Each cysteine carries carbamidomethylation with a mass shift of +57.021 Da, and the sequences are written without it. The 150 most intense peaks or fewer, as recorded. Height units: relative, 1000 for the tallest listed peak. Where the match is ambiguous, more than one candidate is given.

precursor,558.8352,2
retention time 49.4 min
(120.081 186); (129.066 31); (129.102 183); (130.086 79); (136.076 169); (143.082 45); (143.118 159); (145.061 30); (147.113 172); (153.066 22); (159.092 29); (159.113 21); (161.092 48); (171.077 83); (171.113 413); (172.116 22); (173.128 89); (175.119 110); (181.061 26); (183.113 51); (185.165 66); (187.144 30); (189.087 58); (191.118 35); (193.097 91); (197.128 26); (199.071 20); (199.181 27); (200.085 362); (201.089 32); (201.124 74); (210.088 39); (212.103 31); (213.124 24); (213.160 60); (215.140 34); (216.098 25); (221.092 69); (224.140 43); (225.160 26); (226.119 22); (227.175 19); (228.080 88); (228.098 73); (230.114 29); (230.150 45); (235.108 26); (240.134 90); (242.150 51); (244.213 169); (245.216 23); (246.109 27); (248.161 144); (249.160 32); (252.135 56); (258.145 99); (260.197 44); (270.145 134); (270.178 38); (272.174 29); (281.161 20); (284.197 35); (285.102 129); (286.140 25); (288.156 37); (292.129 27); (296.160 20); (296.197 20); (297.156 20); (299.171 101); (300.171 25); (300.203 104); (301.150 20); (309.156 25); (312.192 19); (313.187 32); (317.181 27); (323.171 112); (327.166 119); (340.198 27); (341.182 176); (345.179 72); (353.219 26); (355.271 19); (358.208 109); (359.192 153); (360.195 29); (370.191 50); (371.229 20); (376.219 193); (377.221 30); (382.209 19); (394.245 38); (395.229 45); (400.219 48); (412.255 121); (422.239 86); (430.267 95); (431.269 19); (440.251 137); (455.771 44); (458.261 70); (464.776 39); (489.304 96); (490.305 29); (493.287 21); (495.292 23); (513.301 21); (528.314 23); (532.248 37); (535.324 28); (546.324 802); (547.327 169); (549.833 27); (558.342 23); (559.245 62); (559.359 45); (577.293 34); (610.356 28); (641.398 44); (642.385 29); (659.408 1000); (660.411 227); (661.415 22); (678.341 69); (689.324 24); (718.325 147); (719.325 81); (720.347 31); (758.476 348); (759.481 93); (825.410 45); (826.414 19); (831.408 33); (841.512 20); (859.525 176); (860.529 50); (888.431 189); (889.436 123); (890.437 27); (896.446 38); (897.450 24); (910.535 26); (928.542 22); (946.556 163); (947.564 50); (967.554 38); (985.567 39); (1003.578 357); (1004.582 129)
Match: LGSTVIGIQTK - 99%
Calculated mass: 1115.6550 Da
Precursor mass error: +0.7 ppm
Backbone bonds with an ion: 10 of 10
From protein: Proteasome subunit alpha type-5 (EHI_004760, Q94561)
Position in protein: 33-43
Organism: Entamoeba histolytica
Observed mass: 1115.656 Da
Order taken from the database: none
Peak labels: y1 at 147.113, y2 at 248.161, y3 at 376.219, y4 at 489.304, y5 at 546.324, y6 at 659.408, y7 at 758.476, y8 at 859.525, y8²⁺ at 430.267, y9 at 946.556, y10 at 1003.578, b2 at 171.113, b3 at 258.145, b4 at 359.192, b5 at 458.261, y1-H2O at 129.102, y1-NH3 at 130.086, y3-H2O at 358.208, y5-H2O at 528.314, y6-H2O at 641.398, y6-NH3 at 642.385, y7-NH3²⁺ at 371.229, y8-H2O at 841.512, y9-H2O at 928.542, y9-H2O²⁺ at 464.776, y10-H2O at 985.567, y10-H2O²⁺ at 493.287, b3-H2O at 240.134, b4-H2O at 341.182, b5-H2O at 440.251, b7-H2O at 610.356, a2 at 143.118, a3 at 230.150, precursor-H2O²⁺ at 549.833, internal GS at 145.061, internal ST-CO at 161.092, internal ST-H2O at 171.077, internal TV-CO at 173.128, internal TV-H2O at 183.113, internal VI-CO at 185.165, internal ST at 189.087, internal TV at 201.124, internal QT-H2O at 212.103, internal VI at 213.160, internal GST-H2O at 228.098, internal QT at 230.114, internal IQ at 242.150, internal GST at 246.109, internal STV-H2O at 270.145, internal IGI at 284.197, internal STV at 288.156, internal GIQ at 299.171, internal GSTV at 345.179, internal GIQT at 400.219, internal IGIQ at 412.255, b2 isotope at 172.116, b4 isotope at 360.195, y3 isotope at 377.221, y4 isotope at 490.305, y5 isotope at 547.327, y6 isotope at 660.411, y6 2nd isotope at 661.415, y7 isotope at 759.481, y8 isotope at 860.529, y9 isotope at 947.564, y10 isotope at 1004.582

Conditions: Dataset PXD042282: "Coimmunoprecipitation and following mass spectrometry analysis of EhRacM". The sample was obtained from Entamoeba histolytica HM-1:IMSS. Sample details: strain: HM-1:IMSS; material: trophozoites; genotype: empty vector (pEhEx-HA mock); treatment: DSP crosslinking; medium: BIS medium; extract: anti-HA co-immunoprecipitation eluate. The digest was prepared with trypsin. Source instrument: Orbitrap Fusion Lumos.